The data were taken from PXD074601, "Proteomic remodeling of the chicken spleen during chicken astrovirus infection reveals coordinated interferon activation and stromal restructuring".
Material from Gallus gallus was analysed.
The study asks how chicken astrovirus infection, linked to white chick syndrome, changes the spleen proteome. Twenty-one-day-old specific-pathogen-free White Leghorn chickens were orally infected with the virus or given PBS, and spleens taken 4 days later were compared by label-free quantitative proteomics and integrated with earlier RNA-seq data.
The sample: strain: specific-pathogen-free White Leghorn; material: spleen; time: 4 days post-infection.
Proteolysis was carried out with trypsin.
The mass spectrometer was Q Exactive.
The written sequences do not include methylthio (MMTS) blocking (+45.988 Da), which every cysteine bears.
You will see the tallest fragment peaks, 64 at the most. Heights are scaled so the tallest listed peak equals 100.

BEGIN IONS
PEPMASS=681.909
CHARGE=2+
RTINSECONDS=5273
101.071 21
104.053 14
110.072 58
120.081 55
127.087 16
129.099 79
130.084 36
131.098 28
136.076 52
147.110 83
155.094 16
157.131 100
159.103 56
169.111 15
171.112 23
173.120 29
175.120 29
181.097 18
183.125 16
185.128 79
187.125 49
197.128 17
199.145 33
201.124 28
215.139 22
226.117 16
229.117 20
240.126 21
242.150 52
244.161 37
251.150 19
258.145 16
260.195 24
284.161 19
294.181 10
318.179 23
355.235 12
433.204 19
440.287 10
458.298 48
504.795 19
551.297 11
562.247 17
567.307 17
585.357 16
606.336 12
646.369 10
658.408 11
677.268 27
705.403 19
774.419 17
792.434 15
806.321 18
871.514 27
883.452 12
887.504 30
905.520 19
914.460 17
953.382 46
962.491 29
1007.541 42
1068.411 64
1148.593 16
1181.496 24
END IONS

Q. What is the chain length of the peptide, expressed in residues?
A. 12 amino acid residues.

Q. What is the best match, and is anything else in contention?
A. LQLHNVSIPTIK (99%)

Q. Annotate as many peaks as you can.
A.
147.110,y1
110.072,immonium H
242.150,b2
458.298,y4
887.504,b8-H2O
871.514,y8
260.195,y2
101.071,immonium Q
705.403,b6
905.520,b8
504.795,y9++
774.419,b7-H2O
792.434,b7
355.235,b3
606.336,b5
658.408,y6
440.287,y4-H2O

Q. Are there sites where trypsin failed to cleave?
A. No, none.